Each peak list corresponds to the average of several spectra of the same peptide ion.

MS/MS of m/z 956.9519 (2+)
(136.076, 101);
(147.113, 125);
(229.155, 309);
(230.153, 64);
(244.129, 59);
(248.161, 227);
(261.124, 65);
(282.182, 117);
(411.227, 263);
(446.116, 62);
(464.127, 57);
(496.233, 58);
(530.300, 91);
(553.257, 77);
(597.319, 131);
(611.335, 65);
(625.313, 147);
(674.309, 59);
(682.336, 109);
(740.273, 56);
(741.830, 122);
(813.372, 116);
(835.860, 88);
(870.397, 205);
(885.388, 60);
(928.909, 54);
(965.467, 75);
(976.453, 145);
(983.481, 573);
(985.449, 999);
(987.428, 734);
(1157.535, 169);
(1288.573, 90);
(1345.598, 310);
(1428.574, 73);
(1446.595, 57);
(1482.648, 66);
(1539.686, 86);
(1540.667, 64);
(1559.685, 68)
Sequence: ISVMGHGMGIPSC[Dioxidation]SIYTK
Estimated probability: 0.98
Other possibilities: none
Modifications: dioxidation on C13 | Calculated mass: 1911.8893 Da | Explained intensity: 41% | Protein: Purine nucleoside phosphorylase DeoD-type (deoD, P0ABP8) | Stretches of unproven order: I1-M4, G5-H6, P11-C13, S14-I15
Fragment matches: 983.481: b10, 411.227: y3, 248.161: y2, 870.397: b9, 625.313: b6, 597.319: a6, 147.113: y1, 741.830: y14++, 282.182: b3-H2O, 813.372: b8, 682.336: b7, 136.076: imm(Y), 1288.573: y12, 965.467: b10-H2O, 1482.648: y14, 611.335: y5, 230.153: y2-H2O

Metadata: Material from Escherichia coli was analysed. MS/MS fragmentation: HCD.